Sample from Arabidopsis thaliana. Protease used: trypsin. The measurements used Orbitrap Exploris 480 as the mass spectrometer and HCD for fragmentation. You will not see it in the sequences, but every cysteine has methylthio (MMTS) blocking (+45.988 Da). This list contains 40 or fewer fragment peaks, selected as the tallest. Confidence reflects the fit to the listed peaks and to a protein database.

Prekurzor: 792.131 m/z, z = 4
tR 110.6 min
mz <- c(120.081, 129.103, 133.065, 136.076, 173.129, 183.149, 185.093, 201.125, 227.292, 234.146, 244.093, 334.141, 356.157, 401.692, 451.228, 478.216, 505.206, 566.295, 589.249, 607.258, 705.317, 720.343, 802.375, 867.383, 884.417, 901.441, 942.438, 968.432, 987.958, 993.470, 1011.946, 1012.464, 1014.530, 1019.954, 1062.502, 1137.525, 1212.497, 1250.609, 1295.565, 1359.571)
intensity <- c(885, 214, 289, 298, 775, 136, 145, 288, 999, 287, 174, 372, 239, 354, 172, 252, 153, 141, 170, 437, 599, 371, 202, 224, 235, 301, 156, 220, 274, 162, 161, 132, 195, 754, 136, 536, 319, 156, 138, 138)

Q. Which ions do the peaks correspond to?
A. 234.146 -> y2 +SK, 478.216 -> y4 +DE, 607.258 -> y5 +E, 720.343 -> y6 +I, 867.383 -> y7 +M[Oxidation], 968.432 -> y8 +T, 1212.497 -> y10 +DE, 1359.571 -> y11 +F, 1019.954 -> y18(2+), 201.125 -> b2 +TV, 705.317 -> b6, 802.375 -> b7 +P, 901.441 -> b8 +V, 1014.530 -> b9 +I, 129.103 -> y1-18, 589.249 -> y5-18, 1295.565 -> y11-64, 987.958 -> y18-64(2+), 884.417 -> b8-17, 173.129 -> a2, 185.093 -> internal PS, 244.093 -> internal NE, 356.157 -> internal PSNG, 505.206 -> internal NEFN, 566.295 -> internal PSNGPL, 120.081 -> F immonium

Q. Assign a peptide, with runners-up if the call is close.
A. TVNEFNPVIIPSNGPLNFDETM[Oxidation]IEDESK
Confidence: confident, 99%
Other possibilities: n/a

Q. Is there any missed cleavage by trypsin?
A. Missed cleavages: none.

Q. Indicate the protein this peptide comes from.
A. Guanine nucleotide-binding protein-like NSN1 (NSN1, Q9M8Z5), residues 445 to 472 (not unique: other genes encoding it, 2).